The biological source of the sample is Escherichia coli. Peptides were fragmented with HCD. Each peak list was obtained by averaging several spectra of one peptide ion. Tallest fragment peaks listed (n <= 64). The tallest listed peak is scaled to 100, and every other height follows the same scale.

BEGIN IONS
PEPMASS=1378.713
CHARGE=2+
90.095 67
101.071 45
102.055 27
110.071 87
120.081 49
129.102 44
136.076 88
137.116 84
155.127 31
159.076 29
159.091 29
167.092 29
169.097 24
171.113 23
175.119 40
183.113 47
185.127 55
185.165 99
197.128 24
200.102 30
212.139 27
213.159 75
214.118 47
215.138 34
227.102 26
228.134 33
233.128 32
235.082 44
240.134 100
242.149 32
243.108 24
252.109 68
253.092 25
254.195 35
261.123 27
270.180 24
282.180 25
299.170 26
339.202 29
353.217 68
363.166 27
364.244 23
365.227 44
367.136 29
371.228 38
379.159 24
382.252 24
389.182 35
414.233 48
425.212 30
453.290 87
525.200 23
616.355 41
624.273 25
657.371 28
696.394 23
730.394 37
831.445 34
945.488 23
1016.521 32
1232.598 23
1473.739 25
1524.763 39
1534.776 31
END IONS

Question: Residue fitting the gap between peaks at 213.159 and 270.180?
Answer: Subtraction gives 57.021, which matches the residue mass of glycine (G) (57.021).

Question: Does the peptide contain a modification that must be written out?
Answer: Yes. To be listed: a heavy SILAC label on K26.

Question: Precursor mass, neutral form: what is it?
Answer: A neutral mass of 2755.411 Da follows from (m/z − 1.00728) × 2.

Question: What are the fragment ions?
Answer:
155.127,y1
254.195,y2
382.252,y3
453.290,y4
616.355,y5
730.394,y6
831.445,y7
945.488,y8
1016.521,y9
1232.598,y11
1473.739,y13
213.159,b2
270.180,b3
371.228,b4
137.116,y1-H2O
364.244,y3-H2O
365.227,y3-NH3
353.217,b4-H2O
185.165,a2
243.108,NAG internal
299.170,AQV internal
363.166,YAQ internal
379.159,TNY internal
101.071,immonium Q
102.055,immonium E
136.076,immonium Y

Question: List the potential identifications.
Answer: LVGTVNAGEEVTLLQTDANTNYAQVK(+8)
Certainty: near certain

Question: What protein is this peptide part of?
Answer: Uncharacterized protein YgiM (ygiM, P0ADT8), residues 46 to 71.

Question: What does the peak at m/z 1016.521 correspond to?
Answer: The ion y9 accounts for m/z 1016.521: the last 9 residues (ANTNYAQVK), charge 1+.

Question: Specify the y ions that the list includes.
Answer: y1, y2, y3, y4, y5, y6, y7, y8, y9, y11 and y13.

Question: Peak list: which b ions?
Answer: b2, b3 and b4.